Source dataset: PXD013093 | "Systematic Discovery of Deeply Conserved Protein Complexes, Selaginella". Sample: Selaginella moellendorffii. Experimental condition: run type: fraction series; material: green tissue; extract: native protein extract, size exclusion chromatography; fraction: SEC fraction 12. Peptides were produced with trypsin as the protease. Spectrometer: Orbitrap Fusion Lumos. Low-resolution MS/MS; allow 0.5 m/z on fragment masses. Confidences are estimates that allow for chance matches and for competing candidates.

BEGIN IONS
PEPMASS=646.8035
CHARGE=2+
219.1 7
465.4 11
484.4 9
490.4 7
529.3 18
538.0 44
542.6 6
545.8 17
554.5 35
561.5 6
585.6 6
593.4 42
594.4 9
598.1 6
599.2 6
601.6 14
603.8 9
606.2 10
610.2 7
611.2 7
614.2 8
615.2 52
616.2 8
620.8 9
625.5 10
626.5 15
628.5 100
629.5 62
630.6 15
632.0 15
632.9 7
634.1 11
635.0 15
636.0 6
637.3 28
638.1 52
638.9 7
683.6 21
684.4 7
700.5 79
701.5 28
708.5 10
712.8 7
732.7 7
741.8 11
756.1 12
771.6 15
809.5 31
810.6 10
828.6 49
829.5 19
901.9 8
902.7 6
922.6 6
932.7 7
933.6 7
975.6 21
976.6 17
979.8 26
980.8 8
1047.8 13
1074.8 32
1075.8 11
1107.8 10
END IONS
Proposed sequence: AM(+15.99)VM(+15.99)GAPLEDAR (99%)
Modified residues: oxidation on M2 and oxidation on M4
Elemental formula: C52H89N15O19S2
Error: +1.8 ppm
Intensity explained: 37%
Cleavages seen: 7 of 11
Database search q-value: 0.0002
Measured neutral mass: 1291.592 Da
Fragment matches: 219.1 is b2 | 465.4 is b4 | 490.4 is y4 | 538.0 is y10^2 | 585.6 is y5-H2O | 593.4 is b6 | 594.4 is b6 iso1 | 638.1 is prec-H2O^2 | 700.5 is y6 | 701.5 is y6 iso1 | 771.6 is y7 | 828.6 is y8 | 829.5 is y8 iso1 | 932.7 is b9 | 975.6 is y9 | 1074.8 is y10 | 1075.8 is y10 iso1